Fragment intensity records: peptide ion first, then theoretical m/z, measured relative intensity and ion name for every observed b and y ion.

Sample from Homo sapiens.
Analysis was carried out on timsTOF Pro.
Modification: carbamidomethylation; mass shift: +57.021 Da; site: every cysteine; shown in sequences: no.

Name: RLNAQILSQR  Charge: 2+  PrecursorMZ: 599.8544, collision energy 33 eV
1042.600; 66 (y9)
1024.590; 51 (b9)
929.516; 46 (y8)
896.531; 57 (b8)
815.473; 56 (y7)
809.499; 66 (b7)
744.436; 44 (y6)
696.415; 85 (b6)
616.378; 29 (y5)
583.331; 100 (b5)
503.294; 61 (y4)
455.272; 21 (b4)
390.210; 51 (y3)
303.178; 32 (y2)
270.192; 51 (b2)

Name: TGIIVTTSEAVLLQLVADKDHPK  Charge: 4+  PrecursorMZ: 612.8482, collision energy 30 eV
1638.968; 5 (b16)
1263.706; 17 (y11)
1185.672; 14 (b12)
1151.636; 6 (b22^2)
1150.621; 54 (y10)
1072.589; 13 (b11)
1032.570; 44 (y19^2)
1022.563; 30 (y9)
983.036; 27 (y18^2)
973.520; 23 (b10)
932.512; 23 (y17^2)
909.479; 53 (y8)
902.483; 21 (b9)
881.989; 39 (y16^2)
838.473; 27 (y15^2)
810.410; 51 (y7)
773.951; 23 (y14^2)
773.440; 13 (b8)
739.373; 27 (y6)
738.433; 44 (y13^2)
688.898; 66 (y12^2)
632.356; 90 (y11^2)
624.346; 23 (y5)
585.361; 22 (b6)
575.814; 100 (y10^2)
511.785; 35 (y9^2)
496.251; 13 (y4)
484.313; 59 (b5)
455.243; 38 (y8^2)
385.245; 46 (b4)
381.224; 36 (y3)
370.190; 37 (y6^2)
272.160; 38 (b3)
244.166; 53 (y2)

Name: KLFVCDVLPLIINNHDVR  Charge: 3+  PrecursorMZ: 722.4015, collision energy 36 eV
1303.748; 4 (y11)
1190.664; 14 (y10)
1185.670; 17 (b10)
1093.611; 9 (y9)
1072.586; 18 (b9)
980.527; 47 (y8)
975.533; 18 (b8)
962.509; 26 (y16^2)
946.509; 33 (b16^2)
867.443; 78 (y7)
862.449; 29 (b7)
839.441; 17 (y14^2)
820.466; 17 (b14^2)
763.381; 36 (b6)
754.359; 100 (y6)
652.378; 26 (y11^2)
649.881; 35 (b11^2)
648.354; 31 (b5)
640.316; 56 (y5)
595.836; 64 (y10^2)
593.339; 27 (b10^2)
547.309; 31 (y9^2)
536.797; 54 (b9^2)
526.273; 26 (y4)
490.767; 42 (y8^2)
488.323; 50 (b4)
488.270; 24 (b8^2)
434.225; 18 (y7^2)
431.728; 8 (b7^2)
389.255; 19 (b3)
389.214; 4 (y3)
382.194; 19 (b6^2)
274.187; 33 (y2)
263.640; 33 (y4^2)
242.186; 22 (b2)

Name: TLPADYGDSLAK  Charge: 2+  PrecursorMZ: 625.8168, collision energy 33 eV
1036.495; 23 (y10)
939.442; 100 (y9)
868.405; 52 (y8)
753.378; 32 (y7)
590.314; 25 (y6)
533.293; 15 (y5)
418.266; 28 (y4)
218.150; 31 (y2)

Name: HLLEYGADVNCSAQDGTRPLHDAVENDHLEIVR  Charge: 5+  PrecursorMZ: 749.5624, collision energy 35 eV
1236.615; 16 (y22^2)
1223.638; 28 (y10)
1193.099; 15 (y21^2)
1157.580; 25 (y20^2)
1124.569; 31 (y9)
1112.537; 16 (b10)
1093.551; 25 (y19^2)
1036.038; 56 (y18^2)
998.494; 94 (b9)
995.527; 21 (y8)
994.450; 65 (b18^2)
957.003; 34 (y16^2)
899.426; 100 (b8)
881.484; 27 (y7)
878.952; 37 (y15^2)
784.399; 35 (b7)
773.884; 31 (y13^2)
766.457; 33 (y6)
713.362; 25 (b6)
705.355; 18 (y12^2)
656.340; 64 (b5)
647.841; 41 (y11^2)
636.788; 49 (b11^2)
629.398; 14 (y5)
612.323; 46 (y10^2)
562.788; 30 (y9^2)
556.772; 39 (b10^2)
516.314; 68 (y4)
498.267; 16 (y8^2)
493.277; 75 (b4)
450.217; 49 (b8^2)
387.271; 36 (y3)
383.732; 54 (y6^2)
364.234; 29 (b3)
357.184; 30 (b6^2)
251.150; 48 (b2)

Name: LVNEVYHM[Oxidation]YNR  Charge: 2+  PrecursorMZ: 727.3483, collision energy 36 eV
1241.537; 7 (y9)
1127.494; 26 (y8)
1002.471; 31 (b8)
998.451; 44 (y7)
899.383; 100 (y6)
855.436; 23 (b7)
736.320; 20 (y5)
718.377; 29 (b6)
599.261; 34 (y4)
555.314; 30 (b5)
456.245; 44 (b4)
452.225; 36 (y3)
327.203; 56 (b3)
213.160; 33 (b2)

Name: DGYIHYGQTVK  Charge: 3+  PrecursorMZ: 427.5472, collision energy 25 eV
945.515; 29 (y8)
832.431; 35 (y7)
695.372; 100 (y6)
586.262; 29 (b5)
583.304; 39 (y10^2)
532.309; 45 (y5)
475.287; 43 (y4)
473.261; 7 (y8^2)
416.719; 83 (y7^2)
347.229; 42 (y3)
336.119; 17 (b3)

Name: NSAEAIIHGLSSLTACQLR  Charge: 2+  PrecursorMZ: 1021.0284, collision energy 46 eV
1465.765; 22 (b15)
1455.774; 32 (y13)
1394.727; 8 (b14)
1342.690; 36 (y12)
1293.680; 38 (b13)
1205.631; 32 (y11)
1148.609; 45 (y10)
1093.564; 15 (b11)
1035.525; 35 (y9)
1006.532; 56 (b10)
948.493; 92 (y8)
893.448; 62 (b9)
861.461; 30 (y7)
836.426; 76 (b8)
748.377; 19 (y6)
699.367; 39 (b7)
647.329; 59 (y5)
586.283; 100 (b6)
576.292; 34 (y4)
473.199; 40 (b5)
416.262; 48 (y3)
402.162; 93 (b4)
288.203; 37 (y2)
273.119; 94 (b3)

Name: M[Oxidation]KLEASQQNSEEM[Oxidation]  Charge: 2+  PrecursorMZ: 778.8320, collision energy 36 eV
1391.611; 41 (b12)
1281.526; 42 (y11)
1262.568; 73 (b11)
1168.442; 36 (y10)
1133.526; 58 (b10)
1046.494; 57 (b9)
1039.400; 53 (y9)
968.363; 82 (y8)
932.451; 41 (b8)
804.392; 58 (b7)
753.272; 53 (y6)
676.333; 65 (b6)
625.213; 61 (y5)
589.301; 100 (b5)
518.264; 74 (b4)
511.170; 59 (y4)
389.222; 44 (b3)
295.096; 68 (y2)
276.138; 65 (b2)

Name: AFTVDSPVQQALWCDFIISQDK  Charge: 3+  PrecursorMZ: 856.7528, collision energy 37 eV
1623.784; 43 (y13)
1495.725; 37 (y12)
1424.688; 38 (y11)
1311.604; 42 (y10)
1257.647; 20 (b12)
1144.563; 23 (b11)
1125.525; 58 (y9)
1075.515; 45 (y18^2)
1073.526; 25 (b10)
1018.001; 42 (y17^2)
974.485; 56 (y16^2)
965.494; 40 (y8)
945.468; 33 (b9)
876.425; 37 (y14^2)
850.467; 35 (y7)
817.409; 39 (b8)
812.395; 71 (y13^2)
718.341; 100 (b7)
712.848; 50 (y11^2)
703.398; 52 (y6)
656.306; 54 (y10^2)
621.288; 40 (b6)
590.314; 61 (y5)
563.266; 35 (y9^2)
534.256; 62 (b5)
477.230; 91 (y4)
419.229; 44 (b4)
390.198; 77 (y3)
320.160; 48 (b3)
262.140; 36 (y2)
219.113; 60 (b2)

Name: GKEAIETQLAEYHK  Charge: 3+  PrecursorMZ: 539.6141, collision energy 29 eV
1118.548; 19 (y9)
989.505; 41 (y8)
888.457; 51 (y7)
857.436; 16 (b8)
760.399; 68 (y6)
735.865; 69 (b13^2)
729.378; 38 (b7)
716.359; 21 (y12^2)
667.335; 10 (b12^2)
647.315; 92 (y5)
628.330; 84 (b6)
585.804; 62 (b11^2)
576.278; 32 (y4)
499.287; 59 (b5)
495.256; 67 (y8^2)
447.235; 58 (y3)
444.732; 56 (y7^2)
386.203; 48 (b4)
324.161; 53 (y5^2)
315.166; 38 (b3)
284.172; 100 (y2)

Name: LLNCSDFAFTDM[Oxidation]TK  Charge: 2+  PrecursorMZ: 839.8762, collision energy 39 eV
1452.577; 45 (y12)
1178.503; 61 (y10)
1091.471; 26 (y9)
976.444; 46 (y8)
921.413; 10 (b8)
850.376; 40 (b7)
829.376; 69 (y7)
758.339; 100 (y6)
703.308; 27 (b6)
611.271; 60 (y5)
588.281; 70 (b5)
510.223; 66 (y4)
501.249; 22 (b4)
395.196; 61 (y3)
341.218; 44 (b3)
248.160; 69 (y2)

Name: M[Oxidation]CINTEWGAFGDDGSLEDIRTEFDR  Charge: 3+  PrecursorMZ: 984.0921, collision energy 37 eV
1402.117; 40 (y24^2)
1322.102; 39 (y23^2)
1265.559; 55 (y22^2)
1257.531; 54 (b22^2)
1226.497; 21 (b10)
1208.538; 32 (y21^2)
1158.014; 47 (y20^2)
1093.493; 100 (y19^2)
1000.453; 62 (y18^2)
971.943; 28 (y17^2)
951.370; 37 (b7)
936.490; 43 (y7)
936.424; 53 (y16^2)
862.890; 45 (y15^2)
834.379; 38 (y14^2)
776.866; 67 (y13^2)
765.291; 38 (b6)
719.352; 81 (y12^2)
667.305; 32 (y5)
636.248; 49 (b5)
535.200; 38 (b4)
468.749; 63 (y7^2)
421.157; 64 (b3)
308.073; 43 (b2)

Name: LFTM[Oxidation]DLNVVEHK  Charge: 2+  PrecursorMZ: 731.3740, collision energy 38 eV
1348.657; 41 (y11)
1201.588; 46 (y10)
1100.541; 34 (y9)
1049.534; 24 (b9)
953.505; 82 (y8)
950.465; 31 (b8)
851.397; 25 (b7)
838.478; 34 (y7)
725.394; 79 (y6)
624.270; 32 (b5)
611.351; 29 (y5)
512.283; 100 (y4)
509.243; 18 (b4)
413.214; 54 (y3)
362.207; 22 (b3)
284.172; 67 (y2)
261.160; 53 (b2)